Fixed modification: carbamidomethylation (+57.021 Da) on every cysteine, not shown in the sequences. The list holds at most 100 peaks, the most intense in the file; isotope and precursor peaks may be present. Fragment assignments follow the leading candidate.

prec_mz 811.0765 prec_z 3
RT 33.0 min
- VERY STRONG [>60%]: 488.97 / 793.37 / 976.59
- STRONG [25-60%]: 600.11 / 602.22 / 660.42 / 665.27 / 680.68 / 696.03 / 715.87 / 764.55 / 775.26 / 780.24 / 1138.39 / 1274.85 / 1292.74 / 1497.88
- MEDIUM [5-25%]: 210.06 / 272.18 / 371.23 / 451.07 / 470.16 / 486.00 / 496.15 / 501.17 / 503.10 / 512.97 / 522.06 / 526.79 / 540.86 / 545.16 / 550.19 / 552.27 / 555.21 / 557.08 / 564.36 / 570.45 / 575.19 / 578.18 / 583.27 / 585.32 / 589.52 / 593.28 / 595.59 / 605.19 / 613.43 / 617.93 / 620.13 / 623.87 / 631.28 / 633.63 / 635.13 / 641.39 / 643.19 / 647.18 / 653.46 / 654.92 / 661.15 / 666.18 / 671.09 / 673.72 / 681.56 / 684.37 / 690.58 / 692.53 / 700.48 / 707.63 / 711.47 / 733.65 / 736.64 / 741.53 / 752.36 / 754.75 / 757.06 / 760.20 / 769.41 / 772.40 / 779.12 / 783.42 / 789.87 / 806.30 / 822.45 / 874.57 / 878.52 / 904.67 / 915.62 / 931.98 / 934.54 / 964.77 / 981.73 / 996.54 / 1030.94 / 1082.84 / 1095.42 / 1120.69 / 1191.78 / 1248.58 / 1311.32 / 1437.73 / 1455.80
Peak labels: b3 = 272.18, b4 = 371.23, y9^2+ = 488.97, y5 = 564.36, b13^2+ = 647.18, b7 = 684.37, y7 = 764.55, y15^2+ = 806.30, y16^2+ = 874.57, y17^2+ = 931.98, b9 or b18^2+ = 934.54, y9 = 976.59, y18^2+ = 981.73, b11 = 1120.69, y21^2+ = 1138.39, b12 = 1191.78, b13 = 1292.74, b14 = 1455.80, y14 = 1497.88
Proposed sequence: GVDVVVDHIGEATYPDSLKSMAK
Assignment confidence: firm
Other contenders: none in contention
Modified residues: none; Monoisotopic mass: 2430.2101 Da; Share of listed intensity explained: 26%; Cleavages seen: 14 of 22; Precursor neutral mass: 2430.208 Da; Stretches of unproven order: G1-V2, G10-E11, P15-D16, S17-L18, K19-K23

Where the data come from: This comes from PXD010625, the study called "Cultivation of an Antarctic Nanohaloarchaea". The study cultivates the Antarctic nanohaloarchaeon Candidatus Nanohaloarchaeum antarcticus and shows it depends on the haloarchaeal host Halorubrum lacusprofundi. Proteomics of an enrichment co-culture rich in the nanohaloarchaeon assessed its metabolic pathways and the very large SPEARE protein. Protein from one culture was separated by gel electrophoresis into molecular-weight slices, and each slice was analysed. Sample details: run type: fraction series; organism: Candidatus Nanohaloarchaeum antarcticus with Halorubrum lacusprofundi (enrichment co-culture); material: cells (whole cell protein extract); extract: SDS-PAGE gel slice, in-gel trypsin digest; fraction: gel slice above 315 kDa. The protease used was trypsin. The mass spectrometer was Orbitrap Fusion Lumos. MS2 resolution: low (0.5 m/z tolerance).